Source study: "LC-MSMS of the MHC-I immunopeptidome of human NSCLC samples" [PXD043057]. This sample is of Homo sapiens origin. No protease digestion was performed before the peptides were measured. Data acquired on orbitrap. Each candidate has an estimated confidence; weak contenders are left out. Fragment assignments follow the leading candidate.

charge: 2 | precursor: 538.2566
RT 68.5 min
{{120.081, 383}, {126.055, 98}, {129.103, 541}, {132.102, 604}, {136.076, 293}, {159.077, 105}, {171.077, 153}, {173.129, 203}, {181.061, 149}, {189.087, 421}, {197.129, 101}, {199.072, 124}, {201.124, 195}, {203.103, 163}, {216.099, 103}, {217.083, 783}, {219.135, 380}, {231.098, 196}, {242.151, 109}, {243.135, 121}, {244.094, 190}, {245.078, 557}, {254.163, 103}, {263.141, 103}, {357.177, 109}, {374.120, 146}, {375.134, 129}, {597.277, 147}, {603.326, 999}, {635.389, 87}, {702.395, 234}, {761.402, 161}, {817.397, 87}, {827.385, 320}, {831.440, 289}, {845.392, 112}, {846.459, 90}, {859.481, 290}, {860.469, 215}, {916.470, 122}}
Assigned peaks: 263.141 (y2 +PF); 603.326 (y5 +PRS); 702.395 (y6 +V); 831.440 (y7 +E); 245.078 (b2 +DE); 374.120 (b3 +E); 217.083 (a2); 120.081 (imm(F))
Sequence: DEEVPRSPF
Certainty: 0.99
Could also be: none close
PTMs: none
Chemical formula: C47H70N12O17
Bond coverage: 4 of 8
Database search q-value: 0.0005
Protein match: Filamin-A (FLNA, P21333)
Neutral mass: 1074.499 Da
Residues the ladder does not order: D1-E2, P5-S7, P8-F9